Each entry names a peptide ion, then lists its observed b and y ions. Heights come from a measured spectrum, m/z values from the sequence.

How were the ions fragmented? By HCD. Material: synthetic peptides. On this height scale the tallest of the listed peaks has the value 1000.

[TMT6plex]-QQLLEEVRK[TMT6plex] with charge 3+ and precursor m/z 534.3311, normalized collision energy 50
BEGIN PEAKS
266.692=20 y2++
316.226=140 y3++
358.229=700 b1
376.276=510 y1
380.748=30 y4++
445.269=20 y5++
486.287=1000 b2
501.811=10 y6++
532.377=20 y2
558.353=10 y7++
599.371=420 b3
622.382=40 y8++
631.445=40 y3
712.456=160 b4
760.488=20 y4
841.498=100 b5
889.530=20 y5
970.541=40 b6
1002.615=30 y6
1069.609=30 b7
1115.699=20 y7
1225.710=10 b8
1243.757=10 y8
END PEAKS

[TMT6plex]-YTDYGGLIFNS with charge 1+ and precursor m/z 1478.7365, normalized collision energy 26
BEGIN PEAKS
393.234=70 b1
494.281=60 b2
609.308=450 b3
772.371=230 b4
829.393=180 b5
870.436=30 y8
886.414=220 b6
999.498=740 b7
1086.510=30 y10
1112.583=1000 b8
1259.651=440 b9
1373.694=410 b10
END PEAKS

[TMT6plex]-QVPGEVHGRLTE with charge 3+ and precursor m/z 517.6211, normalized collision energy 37
BEGIN PEAKS
148.060=70 y1
249.108=60 y2
356.690=950 y6++
358.229=570 b1
362.192=10 y3
406.225=150 y7++
457.297=1000 b2
488.774=40 b7++
499.257=20 y9++
517.285=40 b8++
518.293=160 y4
547.783=100 y10++
575.315=740 y5
595.336=40 b9++
597.317=10 y11++
611.371=270 b4
702.401=10 b11++
712.374=630 y6
740.414=650 b5
811.442=130 y7
839.482=160 b6
940.485=20 y8
997.506=50 y9
1094.559=50 y10
END PEAKS

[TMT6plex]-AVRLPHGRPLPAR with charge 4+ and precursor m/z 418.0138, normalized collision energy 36
BEGIN PEAKS
172.108=90 y3++
175.119=1000 y1
246.156=30 y2
277.176=30 y5++
278.692=230 b3++
301.207=140 b1
334.198=40 y9+++
335.234=20 b4++
343.209=320 y3
372.903=110 b8+++
383.738=70 y7++
405.254=20 b9+++
442.949=70 b10+++
452.267=190 y8++
456.293=50 y4
456.949=20 y12+++
475.300=50 b11+++
480.801=90 b7++
498.979=60 b12+++
500.794=360 y9++
553.346=490 y5
557.336=90 y10++
END PEAKS

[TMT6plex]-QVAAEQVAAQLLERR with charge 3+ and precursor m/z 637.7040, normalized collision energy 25
BEGIN PEAKS
166.114=500 y2++
175.119=500 y1
331.220=1000 y2
728.414=500 b5
868.996=1000 b14++
END PEAKS

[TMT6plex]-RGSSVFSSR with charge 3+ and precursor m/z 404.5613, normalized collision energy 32
BEGIN PEAKS
175.119=440 y1
193.639=60 b1++
222.150=60 b2++
248.629=40 y4++
262.151=80 y2
265.666=30 b3++
309.182=160 b4++
349.183=420 y3
358.716=230 b5++
386.271=20 b1
432.250=250 b6++
475.766=290 b7++
496.251=1000 y4
519.282=160 b8++
595.320=200 y5
617.357=70 b4
682.352=80 y6
716.425=120 b5
769.384=40 y7
826.405=80 y8
863.494=40 b6
950.526=20 b7
END PEAKS

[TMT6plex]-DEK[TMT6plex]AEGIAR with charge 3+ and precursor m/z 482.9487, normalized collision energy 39
BEGIN PEAKS
175.119=1000 y1
246.156=60 y2
345.197=210 b1
416.262=340 y4
451.771=140 b4++
474.240=120 b2
487.303=120 y7++
516.292=300 b5++
544.803=660 b6++
545.304=340 y5
551.825=200 y8++
601.345=150 b7++
616.341=120 y6
636.864=170 b8++
1088.599=30 b6
END PEAKS

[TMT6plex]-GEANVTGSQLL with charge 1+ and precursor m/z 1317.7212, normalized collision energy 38
BEGIN PEAKS
287.192=110 b1
416.234=400 b2
487.271=300 b3
601.314=1000 b4
700.383=260 b5
801.430=130 b6
858.452=90 b7
945.484=110 b8
1073.542=70 b9
1186.627=10 b10
END PEAKS

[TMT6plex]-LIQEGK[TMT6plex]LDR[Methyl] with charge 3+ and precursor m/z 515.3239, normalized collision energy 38
BEGIN PEAKS
189.135=1000 y1
304.162=20 y2
343.254=360 b1
387.755=20 y4++
416.266=350 y5++
417.246=20 y3
456.338=220 b2
480.787=30 y6++
544.817=110 y7++
564.363=200 b6++
584.397=130 b3
601.359=400 y8++
620.905=110 b7++
678.419=800 b8++
713.440=120 b4
831.525=30 y5
960.568=40 y6
1088.626=30 y7
1201.710=70 y8
END PEAKS

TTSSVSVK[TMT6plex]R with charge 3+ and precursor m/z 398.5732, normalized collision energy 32
BEGIN PEAKS
175.119=80 y1
203.103=70 b2
316.226=10 y3++
359.742=120 y4++
409.276=100 y5++
452.793=220 y6++
496.309=1000 y7++
546.832=260 y8++
718.477=30 y4
END PEAKS